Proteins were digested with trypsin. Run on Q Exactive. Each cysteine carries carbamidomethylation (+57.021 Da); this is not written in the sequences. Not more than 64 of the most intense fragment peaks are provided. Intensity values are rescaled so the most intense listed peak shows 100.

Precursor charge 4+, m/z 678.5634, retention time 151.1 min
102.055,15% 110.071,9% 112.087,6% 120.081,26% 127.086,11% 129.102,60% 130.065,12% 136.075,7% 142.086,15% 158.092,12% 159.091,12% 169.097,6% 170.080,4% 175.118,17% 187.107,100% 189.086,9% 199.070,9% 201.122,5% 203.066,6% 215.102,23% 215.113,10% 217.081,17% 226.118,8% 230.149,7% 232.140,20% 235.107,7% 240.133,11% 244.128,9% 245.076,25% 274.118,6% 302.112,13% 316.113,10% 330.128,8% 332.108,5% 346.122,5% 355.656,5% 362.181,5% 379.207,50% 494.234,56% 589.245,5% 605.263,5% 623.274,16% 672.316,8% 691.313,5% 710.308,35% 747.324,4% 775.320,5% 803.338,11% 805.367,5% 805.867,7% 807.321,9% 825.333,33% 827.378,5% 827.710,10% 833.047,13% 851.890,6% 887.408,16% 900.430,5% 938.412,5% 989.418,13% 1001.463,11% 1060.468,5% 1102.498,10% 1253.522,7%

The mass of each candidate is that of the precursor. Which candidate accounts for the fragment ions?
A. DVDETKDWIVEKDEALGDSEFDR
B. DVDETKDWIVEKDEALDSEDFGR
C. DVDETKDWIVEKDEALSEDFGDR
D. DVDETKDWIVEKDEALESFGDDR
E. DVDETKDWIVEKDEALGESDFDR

The answer is DVDETKDWIVEKDEALDSEDFGR, option B.

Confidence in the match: secure
Marked peaks:
E immonium 102.055
R-NH3 immonium 112.087
F immonium 120.081
y1-NH3 158.092
W immonium 159.091
y1 175.118
a2 187.107
int SE-CO 189.086
int SE-H2O 199.070
int DS 203.066
b2 215.102
y2-NH3 215.113
int SE 217.081
int TK 230.149
y2 232.140
int KD 244.128
int DE 245.076
int DW-CO 274.118
int DW 302.112
int DEA 316.113
b3 330.128
int DSE 332.108
int DET 346.122
y6²⁺ 355.656
y3-NH3 362.181
y3 379.207
y4 494.234
y5-H2O 605.263
y5 623.274
y12²⁺ 691.313
y6 710.308
y13-NH3²⁺ 747.324
b7 803.338
y14²⁺ 805.367
y14²⁺ M+1 805.867
y7-H2O 807.321
y7 825.333
y21³⁺ 833.047
b14²⁺ 851.890
b15²⁺ 887.408
y8 938.412
b8 989.418
b17²⁺ 1001.463
b9 1102.498
y11 1253.522